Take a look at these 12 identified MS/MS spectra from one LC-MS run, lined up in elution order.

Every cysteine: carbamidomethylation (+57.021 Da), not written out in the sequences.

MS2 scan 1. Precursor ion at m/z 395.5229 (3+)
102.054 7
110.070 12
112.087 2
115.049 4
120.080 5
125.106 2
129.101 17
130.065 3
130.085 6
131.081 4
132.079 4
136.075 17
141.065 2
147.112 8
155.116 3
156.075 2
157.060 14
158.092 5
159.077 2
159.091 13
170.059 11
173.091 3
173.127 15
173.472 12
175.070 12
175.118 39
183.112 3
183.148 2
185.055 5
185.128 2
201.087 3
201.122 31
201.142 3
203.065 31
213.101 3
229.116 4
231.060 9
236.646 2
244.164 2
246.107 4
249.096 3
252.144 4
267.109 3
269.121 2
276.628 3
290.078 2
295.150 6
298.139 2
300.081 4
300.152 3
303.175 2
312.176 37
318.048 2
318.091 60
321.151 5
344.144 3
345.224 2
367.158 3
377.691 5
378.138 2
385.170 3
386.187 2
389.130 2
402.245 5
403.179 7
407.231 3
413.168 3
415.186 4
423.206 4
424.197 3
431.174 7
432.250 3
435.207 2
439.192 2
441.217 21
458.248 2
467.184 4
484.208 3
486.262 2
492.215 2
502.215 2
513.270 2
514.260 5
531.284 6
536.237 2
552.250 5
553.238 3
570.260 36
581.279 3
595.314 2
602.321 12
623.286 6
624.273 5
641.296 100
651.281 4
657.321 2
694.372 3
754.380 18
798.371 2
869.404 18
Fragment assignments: y1 +R = 175.118, y2 +H = 312.176, y3 +E = 441.217, y4 +E = 570.260, y5 +A = 641.296, y5²⁺ = 321.151, y6 +I = 754.380, y6²⁺ = 377.691, y7 +D = 869.404, y7²⁺ = 435.207, y9²⁺ +SD = 536.237, b2 +LS = 201.122, b4 +DD = 431.174, y1-NH3 = 158.092, y2-NH3 = 295.150, y3-H2O = 423.206, y4-H2O = 552.250, y4-NH3 = 553.238, y4-H2O²⁺ = 276.628, y5-H2O = 623.286, y5-NH3 = 624.273, y8-NH3²⁺ = 484.208, b2-H2O = 183.112, b3-H2O = 298.139, b4-H2O = 413.168, a2 = 173.127, a4 = 403.179, internal AE-CO = 173.091, internal SD-CO = 175.070, internal SD-H2O = 185.055, internal IA = 185.128, internal AE = 201.087, internal SD = 203.065, internal DI = 229.116, internal DD = 231.060, internal EH-H2O = 249.096, internal EH = 267.109, internal SDD-H2O = 300.081, internal DIA = 300.152, internal SDD = 318.091, internal DDI = 344.144, internal AEEH = 467.184, Imm-E = 102.054, Imm-H = 110.070, Imm-R-NH3 = 112.087
Putative IDs:
1. LSDDIAEEHR, almost certain
Precursor mass error: -0.1 ppm

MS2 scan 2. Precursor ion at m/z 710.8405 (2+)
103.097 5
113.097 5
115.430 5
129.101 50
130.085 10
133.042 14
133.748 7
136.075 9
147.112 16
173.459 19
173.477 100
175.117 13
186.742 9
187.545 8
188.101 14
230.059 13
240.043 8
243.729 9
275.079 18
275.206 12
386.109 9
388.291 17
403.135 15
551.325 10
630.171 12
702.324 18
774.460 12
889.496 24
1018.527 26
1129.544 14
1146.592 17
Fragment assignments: y1 +K = 147.112, y2 +K = 275.206, y3 +L = 388.291, y7 = 774.460, y8 +D = 889.496, y9 +E = 1018.527, y10 +Q = 1146.592, b2 +CN = 275.079, b3 +Q = 403.135, y1-H2O = 129.101, y1-NH3 = 130.085, y10-NH3 = 1129.544, b3-NH3 = 386.109, b5-NH3 = 630.171, a1 = 133.042, parent-NH3²⁺ = 702.324
Putative IDs:
1. CNQEDTIGDLKK, almost certain
Precursor mass error: +0.0 ppm

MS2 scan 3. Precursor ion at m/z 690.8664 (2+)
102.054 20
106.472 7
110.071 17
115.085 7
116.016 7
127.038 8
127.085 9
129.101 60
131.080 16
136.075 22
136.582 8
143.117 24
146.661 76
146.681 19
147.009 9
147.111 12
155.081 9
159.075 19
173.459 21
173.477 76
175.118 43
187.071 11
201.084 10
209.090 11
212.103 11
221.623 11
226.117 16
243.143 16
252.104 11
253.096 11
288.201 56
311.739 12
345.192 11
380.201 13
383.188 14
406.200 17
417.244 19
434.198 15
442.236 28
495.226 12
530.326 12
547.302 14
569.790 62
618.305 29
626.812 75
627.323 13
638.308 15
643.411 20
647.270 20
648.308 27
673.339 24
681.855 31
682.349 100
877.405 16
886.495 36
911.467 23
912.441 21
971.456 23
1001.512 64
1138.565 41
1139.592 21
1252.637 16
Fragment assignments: y1 +R = 175.118, y2 +L = 288.201, y3 +E = 417.244, y4 +I = 530.326, y5 +I = 643.411, y7 +NE = 886.495, y8 +D = 1001.512, y9 +H = 1138.565, y9²⁺ = 569.790, y10 +N = 1252.637, y10²⁺ = 626.812, b2 +KN = 243.143, b3 +H = 380.201, b4 +D = 495.226, y10-NH3²⁺ = 618.305, b2-NH3 = 226.117, parent-H2O²⁺ = 681.855, parent-NH3²⁺ = 682.349, Imm-E = 102.054, Imm-H = 110.071
Putative IDs:
1. KNHDNEIIELR, almost certain
Precursor mass error: +1.8 ppm

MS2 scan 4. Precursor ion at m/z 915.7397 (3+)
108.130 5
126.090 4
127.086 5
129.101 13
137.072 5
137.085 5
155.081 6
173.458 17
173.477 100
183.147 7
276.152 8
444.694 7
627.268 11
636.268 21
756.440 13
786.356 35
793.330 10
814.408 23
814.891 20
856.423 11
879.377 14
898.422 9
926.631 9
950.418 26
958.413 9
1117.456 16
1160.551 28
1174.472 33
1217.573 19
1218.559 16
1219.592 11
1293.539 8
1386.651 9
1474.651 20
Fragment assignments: y2 +EK = 276.152, y7 = 879.377, y8 +A = 950.418, y10 +PI = 1160.551, y11 +G = 1217.573, y13 +PC = 1474.651, y14²⁺ +P = 786.356, b10 = 1117.456, b11 +G = 1174.472, b12²⁺ +P = 636.268, y1-H2O = 129.101, b12-H2O²⁺ = 627.268, internal GP-CO = 127.086, internal GP = 155.081
Putative IDs:
1. KGGDKEEEDEGPPCGPIACNETVEK, highly likely
Precursor mass error: +2.5 ppm

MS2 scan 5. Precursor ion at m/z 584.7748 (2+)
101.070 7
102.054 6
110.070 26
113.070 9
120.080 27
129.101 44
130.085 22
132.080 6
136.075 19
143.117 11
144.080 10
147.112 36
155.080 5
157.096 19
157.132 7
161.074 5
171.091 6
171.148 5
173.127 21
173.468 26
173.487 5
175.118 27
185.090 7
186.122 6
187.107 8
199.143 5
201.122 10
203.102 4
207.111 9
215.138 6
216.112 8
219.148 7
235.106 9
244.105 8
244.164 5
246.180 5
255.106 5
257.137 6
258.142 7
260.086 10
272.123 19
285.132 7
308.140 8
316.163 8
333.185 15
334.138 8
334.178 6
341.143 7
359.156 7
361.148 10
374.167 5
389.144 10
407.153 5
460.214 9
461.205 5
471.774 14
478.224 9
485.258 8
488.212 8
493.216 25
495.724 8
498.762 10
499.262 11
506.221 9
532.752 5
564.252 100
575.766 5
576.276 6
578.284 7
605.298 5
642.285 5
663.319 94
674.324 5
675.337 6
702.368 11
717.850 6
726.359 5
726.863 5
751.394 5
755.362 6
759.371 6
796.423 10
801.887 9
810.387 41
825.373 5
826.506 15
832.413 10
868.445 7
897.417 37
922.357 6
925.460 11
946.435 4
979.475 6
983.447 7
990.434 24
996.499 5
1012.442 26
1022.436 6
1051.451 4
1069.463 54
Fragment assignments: y1 +R = 175.118, y3 +GT = 333.185, y4 +C = 493.216, y5 +A = 564.252, y6 +V = 663.319, y7 +F = 810.387, y8 +S = 897.417, y9 +D = 1012.442, y10 +G = 1069.463, b2 +VG = 157.096, b3 +D = 272.123, b4 +S = 359.156, b5 +F = 506.221, y3-NH3 = 316.163, y10-H2O = 1051.451, b4-H2O = 341.143, b5-H2O = 488.212, a2 = 129.101, a5 = 478.224, parent-H2O²⁺ = 575.766, internal SF-CO = 207.111, internal SF = 235.106, internal GDS = 260.086, internal GDSF = 407.153, Imm-F = 120.080
Putative IDs:
1. VGDSFVACGTR, almost certain
Precursor mass error: +0.7 ppm

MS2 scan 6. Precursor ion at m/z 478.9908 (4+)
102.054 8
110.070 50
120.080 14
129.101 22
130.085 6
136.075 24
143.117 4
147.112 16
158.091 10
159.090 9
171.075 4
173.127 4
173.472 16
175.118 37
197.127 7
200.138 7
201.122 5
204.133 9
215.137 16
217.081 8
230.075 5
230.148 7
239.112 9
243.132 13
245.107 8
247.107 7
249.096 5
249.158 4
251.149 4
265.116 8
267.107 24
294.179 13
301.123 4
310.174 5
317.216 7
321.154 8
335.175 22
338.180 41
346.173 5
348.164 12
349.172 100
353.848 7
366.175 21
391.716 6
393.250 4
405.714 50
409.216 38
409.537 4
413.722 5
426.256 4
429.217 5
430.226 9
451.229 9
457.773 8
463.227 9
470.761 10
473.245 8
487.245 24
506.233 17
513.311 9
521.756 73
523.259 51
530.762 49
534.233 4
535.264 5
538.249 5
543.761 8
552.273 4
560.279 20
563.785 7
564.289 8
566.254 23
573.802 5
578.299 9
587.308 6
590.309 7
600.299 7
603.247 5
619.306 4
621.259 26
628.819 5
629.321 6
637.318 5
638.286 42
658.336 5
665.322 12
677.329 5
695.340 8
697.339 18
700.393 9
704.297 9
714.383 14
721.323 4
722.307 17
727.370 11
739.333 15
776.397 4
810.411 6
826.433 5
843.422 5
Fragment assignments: y1 +K = 147.112, y2 +G = 204.133, y3 +I = 317.216, y6 +TGD = 590.309, y7 +H = 727.370, y8 +V = 826.433, y8²⁺ = 413.722, y9³⁺ +W = 338.180, y11²⁺ +GG = 563.785, b2 +TK = 230.148, b4 +EA = 430.226, b6 +LD = 658.336, y1-H2O = 129.101, y1-NH3 = 130.085, b6-NH3²⁺ = 321.154, Imm-E = 102.054, Imm-H = 110.070, Imm-W = 159.090, y11²⁺ M+1 = 564.289
Putative IDs:
1. TKEALDEGGWVHTGDIGK, almost certain
Precursor mass error: +0.8 ppm
Probable co-eluting peptide: HEVPPHIYSITDNAYR [z=4] - y1 = 175.118, b2 = 267.107, b3 = 366.175, y3 = 409.216, b4 = 463.227, y4 = 523.259, b5 = 560.279, y5 = 638.286, b6 = 697.339, y6 = 739.333

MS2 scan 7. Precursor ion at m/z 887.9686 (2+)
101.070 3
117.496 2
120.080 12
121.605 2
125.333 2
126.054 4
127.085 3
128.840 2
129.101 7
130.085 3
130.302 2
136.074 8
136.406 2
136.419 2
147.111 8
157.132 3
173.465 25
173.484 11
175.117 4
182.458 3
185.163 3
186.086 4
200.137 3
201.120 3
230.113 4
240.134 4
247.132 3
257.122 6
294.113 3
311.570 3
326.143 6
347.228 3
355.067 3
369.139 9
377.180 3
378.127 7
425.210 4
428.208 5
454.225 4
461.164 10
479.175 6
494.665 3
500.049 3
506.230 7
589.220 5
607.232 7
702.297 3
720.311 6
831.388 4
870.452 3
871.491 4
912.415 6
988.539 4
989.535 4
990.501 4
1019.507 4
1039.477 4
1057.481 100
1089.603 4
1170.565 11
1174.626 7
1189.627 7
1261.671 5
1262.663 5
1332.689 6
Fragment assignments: y1 +K = 147.111, y9 = 988.539, y11 +SV = 1174.626, y12 +S = 1261.671, y13 +A = 1332.689, b2 +NA = 186.086, b3 +A = 257.122, y1-H2O = 129.101, y1-NH3 = 130.085, y8-NH3 = 870.452, b4-H2O = 326.143, b5-H2O = 425.210, Imm-Q = 101.070, y9 M+1 = 989.535
Putative IDs:
1. NAASVASSVTNTALNQVK, highly likely
Precursor mass error: +0.3 ppm
Probable co-eluting peptide: DDFTQIPEGVNGAEER [z=2] - y1 = 175.117, b3 = 378.127, b4 = 479.175, b5 = 607.232, b6 = 720.311, y8 = 831.388, y10 = 1057.481, y11 = 1170.565

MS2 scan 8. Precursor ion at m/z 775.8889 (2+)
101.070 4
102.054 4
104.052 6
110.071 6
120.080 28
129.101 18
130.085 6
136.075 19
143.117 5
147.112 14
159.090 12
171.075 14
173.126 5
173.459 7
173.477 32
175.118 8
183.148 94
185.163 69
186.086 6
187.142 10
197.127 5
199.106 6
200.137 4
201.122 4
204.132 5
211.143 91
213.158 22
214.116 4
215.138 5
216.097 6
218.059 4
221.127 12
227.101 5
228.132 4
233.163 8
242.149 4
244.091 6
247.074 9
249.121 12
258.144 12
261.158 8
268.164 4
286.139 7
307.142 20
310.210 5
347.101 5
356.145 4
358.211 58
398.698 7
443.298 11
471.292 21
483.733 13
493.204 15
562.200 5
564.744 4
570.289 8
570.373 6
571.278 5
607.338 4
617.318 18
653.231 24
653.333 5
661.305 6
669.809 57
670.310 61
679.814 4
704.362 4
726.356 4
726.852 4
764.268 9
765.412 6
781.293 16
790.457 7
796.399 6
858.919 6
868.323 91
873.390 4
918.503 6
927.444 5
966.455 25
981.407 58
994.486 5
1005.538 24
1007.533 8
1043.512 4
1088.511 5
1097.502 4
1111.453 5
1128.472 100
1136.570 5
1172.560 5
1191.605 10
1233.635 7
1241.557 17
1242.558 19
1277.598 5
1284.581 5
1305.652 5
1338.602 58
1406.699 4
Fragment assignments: y1 +K = 147.112, y2 +C = 307.142, y4 +GE = 493.204, y5 +C = 653.231, y6 +Q = 781.293, y7 +S = 868.323, y8 +L = 981.407, y9 +F = 1128.472, y9²⁺ = 564.744, y10 +L = 1241.557, y11 +P = 1338.602, y11²⁺ = 669.809, y12²⁺ +I = 726.356, b2 +VI = 213.158, b3 +P = 310.210, y1-H2O = 129.101, y1-NH3 = 130.085, y6-NH3 = 764.268, y9-NH3 = 1111.453, a2 = 185.163, internal LS-CO = 173.126, internal IP-CO = 183.148, internal LS = 201.122, internal IP = 211.143, internal SQ = 216.097, internal CG = 218.059, internal LF-CO = 233.163, internal LF = 261.158, internal CGE = 347.101, internal PLF = 358.211, internal IPLF = 471.292, Imm-Q = 101.070, Imm-E = 102.054, Imm-F = 120.080, y11²⁺ M+1 = 670.310, y12²⁺ M+1 = 726.852, y10 M+1 = 1242.558
Putative IDs:
1. VIPLFLSQCGECK, almost certain
Precursor mass error: -0.0 ppm

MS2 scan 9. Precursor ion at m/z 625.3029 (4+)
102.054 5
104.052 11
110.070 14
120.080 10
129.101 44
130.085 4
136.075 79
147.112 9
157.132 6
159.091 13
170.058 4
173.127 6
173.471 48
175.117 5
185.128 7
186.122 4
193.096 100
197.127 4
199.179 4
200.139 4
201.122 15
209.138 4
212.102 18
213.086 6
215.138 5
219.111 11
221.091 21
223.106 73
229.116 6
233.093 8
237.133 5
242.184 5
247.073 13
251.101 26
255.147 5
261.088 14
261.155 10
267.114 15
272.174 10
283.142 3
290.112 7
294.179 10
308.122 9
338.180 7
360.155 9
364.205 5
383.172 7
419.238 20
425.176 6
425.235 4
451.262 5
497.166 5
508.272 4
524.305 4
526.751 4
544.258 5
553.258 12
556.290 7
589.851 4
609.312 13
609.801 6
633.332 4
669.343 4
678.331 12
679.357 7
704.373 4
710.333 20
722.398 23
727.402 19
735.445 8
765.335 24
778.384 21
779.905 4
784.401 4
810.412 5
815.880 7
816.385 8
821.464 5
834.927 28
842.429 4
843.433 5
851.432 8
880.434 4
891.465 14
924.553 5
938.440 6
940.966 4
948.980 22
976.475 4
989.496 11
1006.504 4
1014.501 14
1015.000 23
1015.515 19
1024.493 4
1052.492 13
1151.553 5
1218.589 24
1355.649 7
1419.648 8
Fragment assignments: y1 +K = 147.112, y2 +N = 261.155, y4 +YE = 553.258, y6 +PD = 765.335, y6²⁺ = 383.172, y8 +KL = 1006.504, y10 +PD = 1218.589, y10²⁺ = 609.801, y11 +H = 1355.649, y11²⁺ = 678.331, y13²⁺ +TV = 778.384, y14²⁺ +I = 834.927, y15²⁺ +I = 891.465, y16²⁺ +D = 948.980, y17²⁺ +M = 1014.501, b2 +GY = 221.091, b3 +S = 308.122, y1-H2O = 129.101, y1-NH3 = 130.085, b3-H2O = 290.112, a2 = 193.096, internal TVH = 338.180, internal MDI = 360.155, internal ITVH = 451.262, internal SYMD = 497.166, Imm-E = 102.054, Imm-M = 104.052, Imm-H = 110.070, Imm-Y = 136.075, y17²⁺ M+1 = 1015.000
Putative IDs:
1. GYSYMDIITVHPDKLPDYENK, almost certain
Precursor mass error: -0.4 ppm

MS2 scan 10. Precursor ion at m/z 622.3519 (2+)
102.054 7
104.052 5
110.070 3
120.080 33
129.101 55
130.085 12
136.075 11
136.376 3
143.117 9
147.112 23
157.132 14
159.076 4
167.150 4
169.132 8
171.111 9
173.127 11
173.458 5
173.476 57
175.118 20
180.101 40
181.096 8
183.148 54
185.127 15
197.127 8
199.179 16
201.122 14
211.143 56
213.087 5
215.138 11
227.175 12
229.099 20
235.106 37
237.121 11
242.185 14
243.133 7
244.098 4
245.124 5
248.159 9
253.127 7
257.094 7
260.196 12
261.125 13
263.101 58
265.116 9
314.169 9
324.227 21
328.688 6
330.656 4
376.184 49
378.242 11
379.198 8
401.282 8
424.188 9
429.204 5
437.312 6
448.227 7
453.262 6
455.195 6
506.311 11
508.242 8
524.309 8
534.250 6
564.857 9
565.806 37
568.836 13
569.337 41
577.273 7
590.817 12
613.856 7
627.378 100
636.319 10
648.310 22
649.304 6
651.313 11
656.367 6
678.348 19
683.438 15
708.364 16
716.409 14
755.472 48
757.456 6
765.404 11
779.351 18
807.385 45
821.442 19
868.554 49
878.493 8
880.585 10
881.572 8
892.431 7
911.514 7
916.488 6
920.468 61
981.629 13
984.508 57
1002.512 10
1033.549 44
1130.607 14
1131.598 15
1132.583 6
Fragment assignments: y1 +K = 147.112, y2 +T = 248.159, y3 +M = 379.198, y4 +E = 508.242, y6 +AV = 678.348, y7 +E = 807.385, y8 +I = 920.468, y9 +L = 1033.549, y10 +P = 1130.607, y10²⁺ = 565.806, b2 +LP = 211.143, b3 +L = 324.227, b4 +I = 437.312, y1-H2O = 129.101, y1-NH3 = 130.085, a2 = 183.148, internal IEA = 314.169, Imm-E = 102.054, Imm-M = 104.052
Putative IDs:
1. LPLIEAVEMTK, almost certain
Precursor mass error: -0.1 ppm
Probable co-eluting peptide: DFLLKPELLR [z=2] - y1 = 175.118, b2 = 263.101, b3 = 376.184, y3 = 401.282, y5 = 627.378, y6 = 755.472, y7 = 868.554

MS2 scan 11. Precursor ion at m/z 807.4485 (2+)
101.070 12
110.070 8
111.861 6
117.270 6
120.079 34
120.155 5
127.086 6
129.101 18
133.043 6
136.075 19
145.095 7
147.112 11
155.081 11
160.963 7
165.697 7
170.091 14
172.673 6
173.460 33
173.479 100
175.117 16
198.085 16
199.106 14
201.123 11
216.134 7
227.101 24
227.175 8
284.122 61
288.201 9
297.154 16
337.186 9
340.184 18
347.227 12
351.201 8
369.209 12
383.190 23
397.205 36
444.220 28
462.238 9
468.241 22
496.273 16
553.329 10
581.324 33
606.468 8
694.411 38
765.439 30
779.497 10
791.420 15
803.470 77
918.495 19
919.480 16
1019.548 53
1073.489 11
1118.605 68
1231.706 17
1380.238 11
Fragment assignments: y1 +R = 175.117, y7 = 803.470, y8 +D = 918.495, y9 +T = 1019.548, y10 +V = 1118.605, y11 +I = 1231.706, b4 = 383.190, b5 +I = 496.273, a2 = 129.101, internal GPE = 284.122, internal PEI = 340.184, internal GPEI = 397.205, Imm-F = 120.079
Putative IDs:
1. VGPEIVTDPAFLVTR, highly likely
Precursor mass error: -0.0 ppm

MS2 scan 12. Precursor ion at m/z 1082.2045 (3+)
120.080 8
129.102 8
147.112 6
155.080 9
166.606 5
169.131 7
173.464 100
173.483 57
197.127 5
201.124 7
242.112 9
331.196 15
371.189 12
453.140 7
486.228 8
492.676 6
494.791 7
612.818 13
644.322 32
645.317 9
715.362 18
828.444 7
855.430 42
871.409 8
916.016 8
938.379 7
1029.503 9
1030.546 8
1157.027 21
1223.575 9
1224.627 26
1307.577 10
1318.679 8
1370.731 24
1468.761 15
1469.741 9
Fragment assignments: y1 +K = 147.112, y3 +PS = 331.196, y6 +PTD = 644.322, y7 +A = 715.362, y8 +I = 828.444, y12 = 1224.627, y12²⁺ = 612.818, y14 +PF = 1468.761, y17²⁺ +PGS = 855.430, b2 +GP = 155.080, y1-H2O = 129.102, y21-H2O²⁺ = 1030.546, b8-H2O = 871.409, b12-H2O = 1307.577, internal PGS = 242.112, internal PGSPF = 486.228, Imm-F = 120.080
Putative IDs:
1. GPYEVELTYDGTPIPGSPFPVEAIAPTDPSK, highly likely
Precursor mass error: +1.6 ppm

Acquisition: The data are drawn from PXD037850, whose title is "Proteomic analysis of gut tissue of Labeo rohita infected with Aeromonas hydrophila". The material is from Labeo rohita. Recorded for this sample: material: intestine tissue; treatment: vehicle (PBS injection); time: 48 hours post infection. Protease for the digest: trypsin. The mass spectrometer used was Orbitrap Fusion, with HCD as the fragmentation method.